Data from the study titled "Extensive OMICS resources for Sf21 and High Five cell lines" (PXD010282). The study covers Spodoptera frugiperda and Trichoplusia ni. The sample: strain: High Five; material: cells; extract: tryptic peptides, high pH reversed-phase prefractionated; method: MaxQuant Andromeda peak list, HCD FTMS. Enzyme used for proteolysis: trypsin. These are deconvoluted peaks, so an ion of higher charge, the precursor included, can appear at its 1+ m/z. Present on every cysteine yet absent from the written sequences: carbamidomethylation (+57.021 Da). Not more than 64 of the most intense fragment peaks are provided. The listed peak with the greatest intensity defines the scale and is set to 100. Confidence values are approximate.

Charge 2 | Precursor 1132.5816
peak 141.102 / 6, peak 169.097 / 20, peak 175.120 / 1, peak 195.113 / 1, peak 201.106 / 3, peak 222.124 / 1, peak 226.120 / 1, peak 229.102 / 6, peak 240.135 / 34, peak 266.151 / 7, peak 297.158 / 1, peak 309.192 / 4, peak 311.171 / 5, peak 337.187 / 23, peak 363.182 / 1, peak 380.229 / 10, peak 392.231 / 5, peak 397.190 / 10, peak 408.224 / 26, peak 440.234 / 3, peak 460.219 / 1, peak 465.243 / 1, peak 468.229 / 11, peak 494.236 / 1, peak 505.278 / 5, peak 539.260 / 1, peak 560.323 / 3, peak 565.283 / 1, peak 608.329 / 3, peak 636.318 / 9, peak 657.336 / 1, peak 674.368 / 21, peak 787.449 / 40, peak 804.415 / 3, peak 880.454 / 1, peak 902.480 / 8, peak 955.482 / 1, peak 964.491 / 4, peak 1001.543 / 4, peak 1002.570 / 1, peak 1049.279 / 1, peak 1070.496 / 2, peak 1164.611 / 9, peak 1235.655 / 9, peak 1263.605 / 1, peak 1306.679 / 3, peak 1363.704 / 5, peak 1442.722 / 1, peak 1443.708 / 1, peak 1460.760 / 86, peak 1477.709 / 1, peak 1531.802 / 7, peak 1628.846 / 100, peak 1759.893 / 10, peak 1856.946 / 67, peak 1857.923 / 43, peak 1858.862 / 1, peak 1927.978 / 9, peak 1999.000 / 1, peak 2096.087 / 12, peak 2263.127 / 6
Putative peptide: PAPAAPMPAPGAAYVDIPLTGMR
Certainty: probable
PTMs: none; Molecular formula: C102H162N26O28S2; Explained intensity: 88%; Bonds covered: 18 of 22
Peak labels:
peak 141.102 / 6 [a2], peak 169.097 / 20 [b2], peak 175.120 / 1 [y1], peak 195.113 / 1 [n/a], peak 201.106 / 3 [internal PM-CO], peak 222.124 / 1 [n/a], peak 226.120 / 1 [internal APG], peak 229.102 / 6 [internal PM], peak 240.135 / 34 [internal APA], peak 266.151 / 7 [b3], peak 297.158 / 1 [internal APGA], peak 309.192 / 4 [a4], peak 311.171 / 5 [internal APAA], peak 337.187 / 23 [b4], peak 363.182 / 1 [y3], peak 380.229 / 10 [a5], peak 392.231 / 5 [n/a], peak 397.190 / 10 [internal APMP], peak 408.224 / 26 [b5], peak 440.234 / 3 [n/a], peak 460.219 / 1 [internal PGAAY], peak 465.243 / 1 [internal PAPGAA], peak 468.229 / 11 [internal PAAPM], peak 494.236 / 1 [n/a], peak 505.278 / 5 [b6], peak 539.260 / 1 [n/a], peak 560.323 / 3 [n/a], peak 565.283 / 1 [internal PAAPMP], peak 608.329 / 3 [n/a], peak 636.318 / 9 [b7], peak 657.336 / 1 [y6-NH3], peak 674.368 / 21 [y6], peak 787.449 / 40 [y7], peak 804.415 / 3 [b9], peak 880.454 / 1 [y17 2+], peak 902.480 / 8 [y8], peak 955.482 / 1 [y19-H2O 2+], peak 964.491 / 4 [y19 2+], peak 1001.543 / 4 [y9], peak 1002.570 / 1 [n/a], peak 1049.279 / 1 [n/a], peak 1070.496 / 2 [n/a], peak 1164.611 / 9 [y10], peak 1235.655 / 9 [y11], peak 1263.605 / 1 [b14], peak 1306.679 / 3 [y12], peak 1363.704 / 5 [y13], peak 1442.722 / 1 [n/a], peak 1443.708 / 1 [n/a], peak 1460.760 / 86 [y14], peak 1477.709 / 1 [b16], peak 1531.802 / 7 [y15], peak 1628.846 / 100 [y16], peak 1759.893 / 10 [y17], peak 1856.946 / 67 [y18], peak 1857.923 / 43 [n/a], peak 1858.862 / 1 [n/a], peak 1927.978 / 9 [y19], peak 1999.000 / 1 [y20], peak 2096.087 / 12 [y21], peak 2263.127 / 6 [n/a]